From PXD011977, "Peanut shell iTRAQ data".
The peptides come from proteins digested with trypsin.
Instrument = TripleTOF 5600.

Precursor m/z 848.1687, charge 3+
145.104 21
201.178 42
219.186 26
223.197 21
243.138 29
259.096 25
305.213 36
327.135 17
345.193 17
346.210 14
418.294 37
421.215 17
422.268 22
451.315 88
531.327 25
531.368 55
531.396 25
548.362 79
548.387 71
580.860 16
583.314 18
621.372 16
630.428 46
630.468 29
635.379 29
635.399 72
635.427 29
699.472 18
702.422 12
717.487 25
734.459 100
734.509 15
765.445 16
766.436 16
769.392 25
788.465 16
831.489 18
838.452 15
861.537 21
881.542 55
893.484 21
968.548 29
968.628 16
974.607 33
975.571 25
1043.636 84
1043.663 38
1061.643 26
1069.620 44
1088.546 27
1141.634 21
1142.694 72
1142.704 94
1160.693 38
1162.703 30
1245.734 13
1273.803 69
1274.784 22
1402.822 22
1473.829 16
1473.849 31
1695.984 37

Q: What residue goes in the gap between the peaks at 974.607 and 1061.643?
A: Gap of 87.036 observed, consistent with residue mass 87.032 for serine (S).

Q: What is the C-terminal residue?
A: Residue: lysine (K).

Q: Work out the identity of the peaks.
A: 305.213 (cleaved tag), 418.294 (b1+), 451.315 (y1+), 531.368 (b2+), 548.362 (y2+), 635.399 (y3+), 699.472 (b4-H2O+), 717.487 (b4+), 734.459 (y4+), 861.537 (b6+), 881.542 (y5+), 968.548 (y6+), 974.607 (b7+), 1043.636 (b8-H2O+), 1061.643 (b8+), 1069.620 (y7+), 1142.704 (b9-H2O+), 1160.693 (b9+), 1273.803 (b10+), 1402.822 (b11+), 1473.849 (b12+)

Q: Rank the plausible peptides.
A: [iTRAQ8plex]-LLVSSGLSVIEATSFVSPK[iTRAQ8plex]
Reliability: 0.99
Alternative assignments: none close

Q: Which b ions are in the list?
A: b1, b2, b4, b6, b7, b8, b9, b10, b11 and b12.

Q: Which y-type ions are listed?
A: y1, y2, y3, y4, y5, y6 and y7.